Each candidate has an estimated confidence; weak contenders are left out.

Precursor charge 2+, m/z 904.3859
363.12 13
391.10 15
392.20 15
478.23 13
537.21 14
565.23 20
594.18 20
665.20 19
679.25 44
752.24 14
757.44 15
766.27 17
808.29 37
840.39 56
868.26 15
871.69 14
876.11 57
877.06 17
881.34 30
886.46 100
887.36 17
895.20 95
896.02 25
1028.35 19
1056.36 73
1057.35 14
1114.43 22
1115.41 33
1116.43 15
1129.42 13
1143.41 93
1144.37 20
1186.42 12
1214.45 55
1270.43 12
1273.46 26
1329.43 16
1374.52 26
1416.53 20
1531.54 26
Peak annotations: [(363.12, "y3 +TSR"), (478.23, "y4 +D"), (565.23, "y5 +S"), (679.25, "y6 +N"), (808.29, "y7 +E"), (1056.36, "y9 +FT"), (1143.41, "y10 +S"), (1214.45, "y11 +A"), (1329.43, "y12 +D"), (1416.53, "y13 +S"), (1531.54, "y14 +D"), (766.27, "y14^2+"), (392.20, "b3 +YLD"), (594.18, "b5 +SD"), (665.20, "b6 +A"), (752.24, "b7 +S"), (1129.42, "b10 +FTE"), (757.44, "y14-18^2+"), (881.34, "b8-18"), (895.20, "p-18^2+"), (1057.35, "y9 iso1"), (1144.37, "y10 iso1")]
Candidate: YLDSDASFTENSDTSR (confidence 0.99)
Molecular formula: C74H110N20O33
Monoisotopic mass: 1806.7544 Da
Backbone bonds with an ion: 11 of 15
Order not fixed by the main ion series: Y1-L2, F8-T9, T14-R16

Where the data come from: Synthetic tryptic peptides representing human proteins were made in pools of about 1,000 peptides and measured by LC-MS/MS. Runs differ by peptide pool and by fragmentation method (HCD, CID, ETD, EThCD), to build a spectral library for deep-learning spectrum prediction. Recorded for this sample: run type: standard; material: synthetic tryptic peptide pool. Setup: Orbitrap Fusion ETD, CID. Low-resolution MS/MS; allow 0.5 m/z on fragment masses. These are synthetic peptides, not a digest.